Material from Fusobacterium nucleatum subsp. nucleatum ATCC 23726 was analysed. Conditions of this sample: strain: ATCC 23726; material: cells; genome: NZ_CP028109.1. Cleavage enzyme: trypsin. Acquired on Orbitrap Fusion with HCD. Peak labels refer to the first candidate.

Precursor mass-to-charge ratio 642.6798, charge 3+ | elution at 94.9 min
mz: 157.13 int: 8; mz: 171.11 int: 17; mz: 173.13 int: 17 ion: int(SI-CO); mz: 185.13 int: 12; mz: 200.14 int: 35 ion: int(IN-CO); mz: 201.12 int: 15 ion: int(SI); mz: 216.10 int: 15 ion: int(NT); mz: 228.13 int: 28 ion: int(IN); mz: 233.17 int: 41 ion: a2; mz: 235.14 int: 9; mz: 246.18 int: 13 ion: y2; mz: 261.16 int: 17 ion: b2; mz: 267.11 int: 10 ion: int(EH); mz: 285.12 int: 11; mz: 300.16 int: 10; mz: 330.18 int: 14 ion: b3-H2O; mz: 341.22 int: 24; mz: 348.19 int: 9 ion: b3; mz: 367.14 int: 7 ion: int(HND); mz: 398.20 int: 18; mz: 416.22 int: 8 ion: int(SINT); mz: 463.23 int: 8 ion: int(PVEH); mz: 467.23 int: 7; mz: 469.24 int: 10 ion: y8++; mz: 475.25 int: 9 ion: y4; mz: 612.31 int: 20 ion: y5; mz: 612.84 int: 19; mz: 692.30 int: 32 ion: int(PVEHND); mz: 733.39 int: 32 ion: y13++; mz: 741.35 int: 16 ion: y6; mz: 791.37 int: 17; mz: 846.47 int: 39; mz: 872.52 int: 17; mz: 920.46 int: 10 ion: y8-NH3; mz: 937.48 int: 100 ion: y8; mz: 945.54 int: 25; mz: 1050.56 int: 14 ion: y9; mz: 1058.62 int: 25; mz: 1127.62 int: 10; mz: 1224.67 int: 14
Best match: IFSINTSLIPVEHNDVK
Confidence: 90%
PTMs: none
Molecular formula: C87H140N22O27
Theoretical neutral mass: 1925.0258 Da
Precursor mass error: -4.3 ppm
Intensity explained: 63%
Backbone bonds with an ion: 9 of 16
Protein: Elongation factor G (fusA, D5REM4)
Observed mass: 1925.018 Da
Order not fixed by the main ion series: I1-F2, N5-L8, P10-V11, N14-D15, V16-K17